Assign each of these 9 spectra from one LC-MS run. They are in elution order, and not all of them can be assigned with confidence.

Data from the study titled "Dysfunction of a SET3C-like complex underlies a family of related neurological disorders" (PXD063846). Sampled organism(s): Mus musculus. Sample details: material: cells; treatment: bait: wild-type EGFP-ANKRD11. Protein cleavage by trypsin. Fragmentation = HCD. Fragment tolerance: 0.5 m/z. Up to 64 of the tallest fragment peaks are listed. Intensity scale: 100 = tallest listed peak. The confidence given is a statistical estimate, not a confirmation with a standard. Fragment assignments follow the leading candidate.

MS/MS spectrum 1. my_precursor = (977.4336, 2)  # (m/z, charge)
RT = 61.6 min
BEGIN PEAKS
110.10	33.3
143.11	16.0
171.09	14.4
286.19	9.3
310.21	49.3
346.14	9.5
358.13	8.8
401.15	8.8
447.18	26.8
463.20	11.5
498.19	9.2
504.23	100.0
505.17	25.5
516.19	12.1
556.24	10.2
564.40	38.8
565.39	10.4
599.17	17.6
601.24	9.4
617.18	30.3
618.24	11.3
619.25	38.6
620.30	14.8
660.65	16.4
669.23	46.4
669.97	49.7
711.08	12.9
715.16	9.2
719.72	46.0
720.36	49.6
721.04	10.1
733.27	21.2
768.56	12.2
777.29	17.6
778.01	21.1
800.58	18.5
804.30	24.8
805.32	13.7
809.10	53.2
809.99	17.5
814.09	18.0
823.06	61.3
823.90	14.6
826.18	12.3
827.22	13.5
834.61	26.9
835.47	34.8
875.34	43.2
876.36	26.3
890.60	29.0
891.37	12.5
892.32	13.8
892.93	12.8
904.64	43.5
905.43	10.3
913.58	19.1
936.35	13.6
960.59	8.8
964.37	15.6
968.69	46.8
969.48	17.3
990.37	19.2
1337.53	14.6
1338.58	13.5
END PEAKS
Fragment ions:
m/z 110.10: imm. H
m/z 143.11: a2
m/z 171.09: b2
m/z 286.19: b3
m/z 310.21: y2
m/z 401.15: b4
m/z 447.18: y3
m/z 498.19: b5-18
m/z 504.23: y4
m/z 505.17: y4 iso1
m/z 516.19: b5
m/z 564.40: y10^2
m/z 599.17: b6-18
m/z 601.24: y5-18
m/z 617.18: b6
m/z 618.24: b6 iso1
m/z 619.25: y5
m/z 620.30: y5 iso1
m/z 669.23: y12^2
m/z 719.72: y13^2
m/z 733.27: y6
m/z 777.29: y14^2
m/z 804.30: y7
m/z 805.32: y7 iso1
m/z 823.06: b16^2
m/z 827.22: b8
m/z 875.34: y8
m/z 876.36: y8 iso1
m/z 892.32: y16^2
m/z 936.35: a9
m/z 964.37: b9
m/z 968.69: p-18^2
m/z 990.37: y9
m/z 1337.53: y12
m/z 1338.58: y12 iso1
Best match: GLDDDTPLHDAANN(deam)GHYK, probability 90% / GLDDDTPLHDAAN(deam)NGHYK, probability 10%
These differ only in where the modification sits.
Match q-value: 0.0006

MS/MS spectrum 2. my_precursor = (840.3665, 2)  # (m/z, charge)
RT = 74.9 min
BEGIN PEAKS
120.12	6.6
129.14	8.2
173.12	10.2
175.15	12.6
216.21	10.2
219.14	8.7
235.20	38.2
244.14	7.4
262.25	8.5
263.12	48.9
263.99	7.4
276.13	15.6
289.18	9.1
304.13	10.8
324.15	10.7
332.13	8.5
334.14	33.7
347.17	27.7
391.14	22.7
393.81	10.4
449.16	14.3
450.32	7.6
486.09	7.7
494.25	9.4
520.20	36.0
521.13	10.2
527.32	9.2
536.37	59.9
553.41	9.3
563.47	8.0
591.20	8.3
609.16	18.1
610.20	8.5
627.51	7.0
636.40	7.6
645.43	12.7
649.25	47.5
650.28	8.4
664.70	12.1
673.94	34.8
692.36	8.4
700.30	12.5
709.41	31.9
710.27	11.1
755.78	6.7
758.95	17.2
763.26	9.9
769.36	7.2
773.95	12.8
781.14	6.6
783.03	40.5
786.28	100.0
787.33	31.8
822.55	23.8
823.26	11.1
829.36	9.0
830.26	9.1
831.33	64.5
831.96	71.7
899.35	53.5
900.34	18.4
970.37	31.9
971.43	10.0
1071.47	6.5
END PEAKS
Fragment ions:
m/z 120.12: imm. F
m/z 175.15: y1
m/z 235.20: a2
m/z 263.12: b2
m/z 289.18: y2
m/z 334.14: b3
m/z 391.14: b4
m/z 449.16: y3
m/z 520.20: y4
m/z 521.13: y4 iso1
m/z 536.37: y9^2
m/z 591.20: b5-18
m/z 609.16: b5
m/z 610.20: b5 iso1
m/z 636.40: y10-18^2
m/z 645.43: y10^2
m/z 649.25: y5
m/z 650.28: y5 iso1
m/z 673.94: y11^2
m/z 709.41: y12^2
m/z 710.27: b6
m/z 763.26: b7-18
m/z 769.36: y6-17
m/z 781.14: b7
m/z 783.03: y13^2
m/z 786.28: y6
m/z 787.33: y6 iso1
m/z 831.33: p-18^2
m/z 899.35: y7
m/z 900.34: y7 iso1
m/z 970.37: y8
m/z 971.43: y8 iso1
m/z 1071.47: y9
Best match: DFAGW(diox)TALHEAC(cam)NR, probability 90%
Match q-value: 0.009

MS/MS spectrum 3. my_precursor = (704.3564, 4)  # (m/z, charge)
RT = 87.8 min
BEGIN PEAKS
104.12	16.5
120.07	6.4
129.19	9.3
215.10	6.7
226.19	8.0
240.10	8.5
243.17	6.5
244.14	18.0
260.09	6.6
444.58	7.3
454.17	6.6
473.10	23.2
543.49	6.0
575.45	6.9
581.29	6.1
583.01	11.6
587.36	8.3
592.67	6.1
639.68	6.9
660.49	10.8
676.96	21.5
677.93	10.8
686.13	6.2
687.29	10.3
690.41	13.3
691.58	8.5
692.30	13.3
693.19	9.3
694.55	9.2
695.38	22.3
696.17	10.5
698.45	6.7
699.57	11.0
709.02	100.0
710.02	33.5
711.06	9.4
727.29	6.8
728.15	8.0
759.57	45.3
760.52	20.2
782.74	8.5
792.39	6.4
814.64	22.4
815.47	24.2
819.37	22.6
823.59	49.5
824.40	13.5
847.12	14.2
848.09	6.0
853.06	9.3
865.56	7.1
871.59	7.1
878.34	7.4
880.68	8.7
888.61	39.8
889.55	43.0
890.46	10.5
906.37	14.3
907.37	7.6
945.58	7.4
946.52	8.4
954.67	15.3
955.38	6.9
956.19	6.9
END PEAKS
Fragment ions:
m/z 104.12: imm. M
m/z 240.10: b2-18
m/z 244.14: y2
m/z 473.10: y12^3
m/z 660.49: y11^2
m/z 690.41: b12-18^2
m/z 692.30: b6-18
m/z 709.02: y12^2
m/z 759.57: y13^2
m/z 814.64: b21^3 or y14-18^2
m/z 819.37: y21^3
m/z 823.59: y14^2
m/z 853.06: y22^3
m/z 888.61: y15^2
m/z 906.37: b8
m/z 907.37: b8 iso1
m/z 945.58: y16-18^2
m/z 954.67: y16^2
Best match: EQTLHTPVMMQTPQLTSTIM(ox)REPK picked at isotope +1, probability 98%
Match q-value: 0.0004

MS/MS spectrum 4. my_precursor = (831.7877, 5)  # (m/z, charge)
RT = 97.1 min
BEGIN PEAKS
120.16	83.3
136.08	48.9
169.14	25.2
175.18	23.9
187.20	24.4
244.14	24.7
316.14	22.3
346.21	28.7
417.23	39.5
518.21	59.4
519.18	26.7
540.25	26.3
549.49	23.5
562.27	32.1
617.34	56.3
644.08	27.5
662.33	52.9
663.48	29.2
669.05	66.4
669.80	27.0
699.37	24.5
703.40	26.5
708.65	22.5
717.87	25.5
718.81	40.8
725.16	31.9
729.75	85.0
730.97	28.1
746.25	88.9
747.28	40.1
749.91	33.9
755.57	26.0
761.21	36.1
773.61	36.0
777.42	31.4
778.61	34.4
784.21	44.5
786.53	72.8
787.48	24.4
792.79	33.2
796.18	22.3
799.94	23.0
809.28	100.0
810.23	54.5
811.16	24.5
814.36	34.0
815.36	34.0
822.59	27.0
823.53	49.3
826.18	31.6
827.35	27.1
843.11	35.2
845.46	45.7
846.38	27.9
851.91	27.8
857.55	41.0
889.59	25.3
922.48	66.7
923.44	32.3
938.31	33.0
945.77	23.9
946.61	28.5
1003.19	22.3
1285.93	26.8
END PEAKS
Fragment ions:
m/z 120.16: imm. F
m/z 136.08: imm. Y
m/z 169.14: b2-17
m/z 175.18: y1
m/z 346.21: y3
m/z 417.23: y4
m/z 518.21: y5
m/z 519.18: y5 iso1
m/z 617.34: y6
m/z 669.05: b18^3
m/z 746.25: y7
m/z 747.28: y7 iso1
m/z 761.21: b20^3
m/z 777.42: b7
m/z 823.53: b15^2
m/z 845.46: y8
m/z 846.38: y8 iso1
m/z 857.55: y15^2 or b22^3
m/z 1003.19: b18^2
m/z 1285.93: b22^2 or y33^3
Best match: KGINQHVQNGYHGIVMNNFEC(cam)EPAFYTC(cam)VEVTAGNR picked at isotope +1, probability 80% / KGINQHVQN(deam)GYHGIVMNNFEC(cam)EPAFYTC(cam)VEVTAGNR, probability 10%
A deamidated peptide is hard to tell from a heavier isotope of the unmodified one.

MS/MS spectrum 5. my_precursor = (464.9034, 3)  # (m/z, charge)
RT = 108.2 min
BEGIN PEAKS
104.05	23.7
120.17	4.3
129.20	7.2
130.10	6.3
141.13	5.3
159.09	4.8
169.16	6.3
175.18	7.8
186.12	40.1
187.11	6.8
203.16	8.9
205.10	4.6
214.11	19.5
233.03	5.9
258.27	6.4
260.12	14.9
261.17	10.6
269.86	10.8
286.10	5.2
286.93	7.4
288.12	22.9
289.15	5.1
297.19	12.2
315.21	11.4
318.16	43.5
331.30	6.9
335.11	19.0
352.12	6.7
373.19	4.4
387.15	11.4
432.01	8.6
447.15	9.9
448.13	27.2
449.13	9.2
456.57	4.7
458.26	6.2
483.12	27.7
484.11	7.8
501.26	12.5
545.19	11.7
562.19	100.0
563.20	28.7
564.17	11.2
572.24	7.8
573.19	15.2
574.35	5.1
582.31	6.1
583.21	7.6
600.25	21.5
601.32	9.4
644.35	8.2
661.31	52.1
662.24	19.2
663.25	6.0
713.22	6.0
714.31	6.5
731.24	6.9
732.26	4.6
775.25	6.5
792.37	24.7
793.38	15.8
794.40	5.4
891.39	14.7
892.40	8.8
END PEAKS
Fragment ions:
m/z 104.05: imm. M
m/z 159.09: imm. W
m/z 175.18: y1
m/z 186.12: a2
m/z 214.11: b2
m/z 297.19: b3-18
m/z 315.21: b3
m/z 318.16: y2-17
m/z 331.30: y5^2
m/z 335.11: y2
m/z 448.13: y3
m/z 449.13: y3 iso1
m/z 483.12: b4-18
m/z 501.26: b4
m/z 545.19: y4-17
m/z 562.19: y4
m/z 563.20: y4 iso1
m/z 582.31: b5-18
m/z 583.21: b5-17
m/z 600.25: b5
m/z 601.32: b5 iso1
m/z 661.31: y5
m/z 662.24: y5 iso1
m/z 714.31: b6-17
m/z 731.24: b6
m/z 792.37: y6
m/z 793.38: y6 iso1
m/z 891.39: y7
m/z 892.40: y7 iso1
Best match: NVTWVMVNLC(cam)R picked at isotope +1, probability 99%
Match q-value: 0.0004

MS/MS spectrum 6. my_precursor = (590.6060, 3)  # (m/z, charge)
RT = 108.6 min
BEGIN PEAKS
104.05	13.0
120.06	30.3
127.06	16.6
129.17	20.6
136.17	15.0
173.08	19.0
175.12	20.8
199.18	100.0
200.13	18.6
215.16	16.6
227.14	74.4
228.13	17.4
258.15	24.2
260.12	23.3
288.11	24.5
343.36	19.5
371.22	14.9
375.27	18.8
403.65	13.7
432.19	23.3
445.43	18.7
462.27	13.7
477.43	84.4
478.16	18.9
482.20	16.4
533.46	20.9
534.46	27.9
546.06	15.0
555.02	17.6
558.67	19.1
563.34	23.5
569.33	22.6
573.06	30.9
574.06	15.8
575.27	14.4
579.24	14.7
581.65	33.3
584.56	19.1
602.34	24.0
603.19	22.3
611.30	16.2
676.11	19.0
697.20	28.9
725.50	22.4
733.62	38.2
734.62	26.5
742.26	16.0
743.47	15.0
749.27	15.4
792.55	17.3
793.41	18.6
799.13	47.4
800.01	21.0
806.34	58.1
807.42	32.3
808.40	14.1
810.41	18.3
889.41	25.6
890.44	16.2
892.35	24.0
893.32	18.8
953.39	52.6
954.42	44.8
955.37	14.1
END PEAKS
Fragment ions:
m/z 104.05: imm. M
m/z 129.17: y1-18
m/z 173.08: b2
m/z 258.15: y2-18
m/z 375.27: y3
m/z 462.27: y4
m/z 555.02: y9^2
m/z 584.56: p-18^3
m/z 611.30: y10^2
m/z 676.11: y11^2
m/z 733.62: y12^2
m/z 799.13: y13^2
Best match: GDMDELEKEM(ox)LSVEK picked at isotope +1, probability 60% / GDM(ox)DELEKEMLSVEK picked at isotope +1, probability 40%
These differ only in where the modification sits.

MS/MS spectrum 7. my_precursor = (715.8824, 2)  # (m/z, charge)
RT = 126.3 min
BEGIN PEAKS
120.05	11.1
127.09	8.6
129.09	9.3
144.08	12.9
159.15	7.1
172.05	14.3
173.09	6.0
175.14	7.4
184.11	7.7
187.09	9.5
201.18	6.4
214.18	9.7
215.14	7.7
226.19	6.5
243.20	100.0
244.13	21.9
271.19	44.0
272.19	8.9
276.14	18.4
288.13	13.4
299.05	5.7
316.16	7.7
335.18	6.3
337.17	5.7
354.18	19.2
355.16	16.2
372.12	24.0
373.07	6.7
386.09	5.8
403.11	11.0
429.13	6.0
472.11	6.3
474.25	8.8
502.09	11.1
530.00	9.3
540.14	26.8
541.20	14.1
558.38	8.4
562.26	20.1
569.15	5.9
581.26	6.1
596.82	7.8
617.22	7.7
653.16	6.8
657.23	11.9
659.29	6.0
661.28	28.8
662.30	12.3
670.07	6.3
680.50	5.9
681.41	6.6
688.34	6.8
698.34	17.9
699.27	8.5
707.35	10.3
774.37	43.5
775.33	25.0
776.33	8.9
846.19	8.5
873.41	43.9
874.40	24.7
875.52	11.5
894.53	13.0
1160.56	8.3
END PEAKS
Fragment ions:
m/z 144.08: a1
m/z 159.15: imm. W
m/z 172.05: b1
m/z 175.14: y1
m/z 243.20: a2
m/z 271.19: b2
m/z 335.18: y2
m/z 354.18: b3-18
m/z 372.12: b3
m/z 373.07: b3 iso1
m/z 540.14: b4-18
m/z 562.26: y4
m/z 657.23: b5
m/z 661.28: y5
m/z 662.30: y5 iso1
m/z 774.37: y6
m/z 775.33: y6 iso1
m/z 873.41: y7
m/z 874.40: y7 iso1
m/z 1160.56: y9
Best match: (cam)-NVTWVIVNLC(cam)R, probability 75%

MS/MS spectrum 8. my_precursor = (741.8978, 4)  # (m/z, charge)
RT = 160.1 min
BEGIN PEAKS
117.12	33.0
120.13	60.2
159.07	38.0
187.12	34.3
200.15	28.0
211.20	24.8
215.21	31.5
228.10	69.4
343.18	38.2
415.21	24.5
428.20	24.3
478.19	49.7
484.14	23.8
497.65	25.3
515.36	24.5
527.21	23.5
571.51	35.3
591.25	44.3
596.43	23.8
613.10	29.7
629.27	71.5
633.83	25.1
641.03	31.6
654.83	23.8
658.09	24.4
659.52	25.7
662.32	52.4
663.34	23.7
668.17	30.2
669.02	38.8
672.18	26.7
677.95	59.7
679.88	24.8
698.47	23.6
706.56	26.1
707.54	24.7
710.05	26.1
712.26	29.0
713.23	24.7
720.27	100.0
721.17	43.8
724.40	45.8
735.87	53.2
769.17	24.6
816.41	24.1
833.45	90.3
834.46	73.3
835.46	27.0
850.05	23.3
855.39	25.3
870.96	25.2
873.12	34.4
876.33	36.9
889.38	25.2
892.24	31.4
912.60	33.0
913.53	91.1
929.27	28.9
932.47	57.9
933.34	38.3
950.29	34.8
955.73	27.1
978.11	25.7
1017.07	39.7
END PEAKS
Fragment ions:
m/z 120.13: imm. F
m/z 159.07: imm. W
m/z 200.15: a2 or y2-18
m/z 228.10: b2
m/z 343.18: b3
m/z 428.20: a4
m/z 478.19: y4
m/z 591.25: y5
m/z 629.27: b15^3
m/z 677.95: b16^3
m/z 720.27: y6
m/z 721.17: y6 iso1
m/z 816.41: y7-17
m/z 833.45: y7
m/z 850.05: b14^2
m/z 889.38: y14-18^2
m/z 932.47: y8
m/z 933.34: y8 iso1
m/z 955.73: y23^3
Best match: VQDIEQLKDVKEC(cam)LWFVLEILM(ox)AK picked at isotope +1, probability 99%
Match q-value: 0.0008

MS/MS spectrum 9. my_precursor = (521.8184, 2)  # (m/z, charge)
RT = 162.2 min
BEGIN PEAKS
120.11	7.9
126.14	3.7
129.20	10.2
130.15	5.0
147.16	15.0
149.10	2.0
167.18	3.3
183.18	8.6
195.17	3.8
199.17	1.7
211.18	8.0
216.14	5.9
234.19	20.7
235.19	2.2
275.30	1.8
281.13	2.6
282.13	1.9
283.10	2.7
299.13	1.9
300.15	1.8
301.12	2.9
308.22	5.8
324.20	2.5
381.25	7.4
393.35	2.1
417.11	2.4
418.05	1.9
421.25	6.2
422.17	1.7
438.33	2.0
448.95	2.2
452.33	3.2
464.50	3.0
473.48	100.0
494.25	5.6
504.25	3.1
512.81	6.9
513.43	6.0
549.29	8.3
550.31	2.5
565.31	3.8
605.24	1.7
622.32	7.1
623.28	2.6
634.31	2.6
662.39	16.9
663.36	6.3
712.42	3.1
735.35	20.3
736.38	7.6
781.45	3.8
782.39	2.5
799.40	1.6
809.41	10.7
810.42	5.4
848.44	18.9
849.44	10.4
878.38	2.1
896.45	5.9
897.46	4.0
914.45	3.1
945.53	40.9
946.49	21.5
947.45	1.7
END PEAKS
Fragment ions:
m/z 120.11: imm. F
m/z 129.20: y1-18
m/z 147.16: y1
m/z 167.18: a2
m/z 195.17: b2
m/z 216.14: y2-18
m/z 234.19: y2
m/z 308.22: b3
m/z 381.25: y3
m/z 421.25: b4
m/z 422.17: b4 iso1
m/z 473.48: y8^2
m/z 494.25: y4
m/z 512.81: p-18^2
m/z 549.29: b5
m/z 550.31: b5 iso1
m/z 622.32: y5
m/z 623.28: y5 iso1
m/z 662.39: b6
m/z 663.36: b6 iso1
m/z 735.35: y6
m/z 736.38: y6 iso1
m/z 781.45: a7
m/z 809.41: b7
m/z 810.42: b7 iso1
m/z 848.44: y7
m/z 849.44: y7 iso1
m/z 896.45: b8
m/z 897.46: b8 iso1
m/z 945.53: y8
m/z 946.49: y8 iso1
Best match: PPLLQLFSK, probability 99%
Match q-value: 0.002
Peptide ends: one end was not made by the enzyme